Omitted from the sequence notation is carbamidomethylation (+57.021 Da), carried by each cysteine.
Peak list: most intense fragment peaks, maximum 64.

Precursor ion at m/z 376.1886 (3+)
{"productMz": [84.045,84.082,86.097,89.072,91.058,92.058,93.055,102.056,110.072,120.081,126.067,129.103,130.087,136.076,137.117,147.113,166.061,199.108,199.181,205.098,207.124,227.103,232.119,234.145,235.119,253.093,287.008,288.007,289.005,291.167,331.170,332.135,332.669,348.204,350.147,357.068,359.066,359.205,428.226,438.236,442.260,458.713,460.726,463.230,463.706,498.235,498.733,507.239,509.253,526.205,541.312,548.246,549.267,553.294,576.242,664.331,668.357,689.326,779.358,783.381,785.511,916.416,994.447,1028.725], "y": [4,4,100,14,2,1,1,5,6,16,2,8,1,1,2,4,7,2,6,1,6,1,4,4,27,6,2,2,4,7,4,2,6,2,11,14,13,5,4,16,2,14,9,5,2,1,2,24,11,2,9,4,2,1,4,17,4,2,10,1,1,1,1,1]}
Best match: IPHDPEFGSK 99%
Modified residues: none; Monoisotopic mass: 1125.5455 Da; Bond coverage: 8 of 9; From protein: Forkhead box protein K1 (FOXK1, P85037); Position in protein: 447-456
What each peak is: 147.113 [y1] | 234.145 [y2] | 291.167 [y3] | 438.236 [y4] | 664.331 [y6] | 332.669 [y6 2+] | 779.358 [y7] | 916.416 [y8] | 458.713 [y8 2+] | 507.239 [y9 2+] | 348.204 [b3] | 463.230 [b4] | 232.119 [b4 2+] | 689.326 [b6] | 129.103 [y1-H2O] | 130.087 [y1-NH3] | 549.267 [y5-H2O] | 498.235 [y9-H2O 2+] | 199.108 [int(PE-CO)] | 205.098 [int(FG)] | 207.124 [int(PH-CO)] | 227.103 [int(PE)] | 235.119 [int(PH)] | 253.093 [int(HD)] | 350.147 [int(PHD)] | 576.242 [int(PHDPE)] | 84.045 [imm. E-H2O] | 84.082 [imm. K-NH3] | 86.097 [imm. L/I] | 102.056 [imm. E] | 110.072 [imm. H] | 120.081 [imm. F]

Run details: The sample was prepared from Homo sapiens. The study maps ATR-dependent phosphorylation in human cells under replication stress induced by hydroxyurea. U2OS cells were SILAC-labelled and treated with hydroxyurea with or without the ATR inhibitor VE-821 for 2 h. Phosphopeptides were quantified in two biological experiments. Sample conditions: strain: U2OS; material: cells; time: 2 h; extract: TiO2 phosphopeptide enrichment; method: SILAC; Q Exactive; fraction: TiO2 round 1, SCX fraction 02. Fragmentation method: HCD.